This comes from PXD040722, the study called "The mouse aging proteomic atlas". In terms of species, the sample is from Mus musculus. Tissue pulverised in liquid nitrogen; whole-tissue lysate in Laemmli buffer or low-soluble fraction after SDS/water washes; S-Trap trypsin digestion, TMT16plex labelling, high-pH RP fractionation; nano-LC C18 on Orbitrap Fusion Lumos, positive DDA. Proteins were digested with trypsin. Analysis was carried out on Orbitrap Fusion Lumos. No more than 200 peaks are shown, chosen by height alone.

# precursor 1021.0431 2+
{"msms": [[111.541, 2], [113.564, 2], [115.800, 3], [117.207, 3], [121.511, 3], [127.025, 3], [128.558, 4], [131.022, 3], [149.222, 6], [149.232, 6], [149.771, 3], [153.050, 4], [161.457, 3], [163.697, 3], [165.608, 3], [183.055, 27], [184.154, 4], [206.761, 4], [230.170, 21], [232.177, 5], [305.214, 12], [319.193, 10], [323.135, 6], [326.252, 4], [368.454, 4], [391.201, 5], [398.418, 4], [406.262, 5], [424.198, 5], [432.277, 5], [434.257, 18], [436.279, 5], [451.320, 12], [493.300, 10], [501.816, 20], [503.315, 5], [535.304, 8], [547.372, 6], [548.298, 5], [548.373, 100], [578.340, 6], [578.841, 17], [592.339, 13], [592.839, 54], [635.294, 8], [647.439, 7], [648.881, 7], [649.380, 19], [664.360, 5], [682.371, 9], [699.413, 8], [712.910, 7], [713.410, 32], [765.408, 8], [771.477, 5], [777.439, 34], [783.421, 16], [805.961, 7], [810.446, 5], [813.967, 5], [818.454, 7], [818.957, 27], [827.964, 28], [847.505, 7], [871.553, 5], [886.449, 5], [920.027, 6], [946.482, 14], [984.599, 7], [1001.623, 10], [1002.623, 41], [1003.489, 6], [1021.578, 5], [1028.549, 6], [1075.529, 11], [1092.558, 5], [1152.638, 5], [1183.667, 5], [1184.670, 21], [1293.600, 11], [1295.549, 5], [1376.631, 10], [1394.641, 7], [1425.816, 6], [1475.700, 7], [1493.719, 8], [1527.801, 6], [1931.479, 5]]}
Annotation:
305.214,cleaved tag
406.262,a1
434.257,b1
451.320,y1
535.304,b2
548.298,y6^2
548.373,y2
647.439,y3
664.360,b3-H2O
682.371,b3
765.408,b4-H2O
783.421,b4
946.482,b5
1075.529,b6
1293.600,b7
1376.631,b8-H2O
1394.641,b8
1475.700,b9-H2O
1493.719,b9
Proposed sequence: (tmtpro)-ETFTYEW(diox)TVPK(tmtpro) - fairly high
Mods: a TMTpro tag on the N-terminus, dioxidation on W7 and a TMTpro tag on K11
Formula: C83[13C]14H143N15[15N]4O28
Precursor error: +0.8 ppm
Backbone bonds with an ion: 10 of 10
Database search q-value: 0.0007
Organism: Mus musculus
Stretches of unproven order: none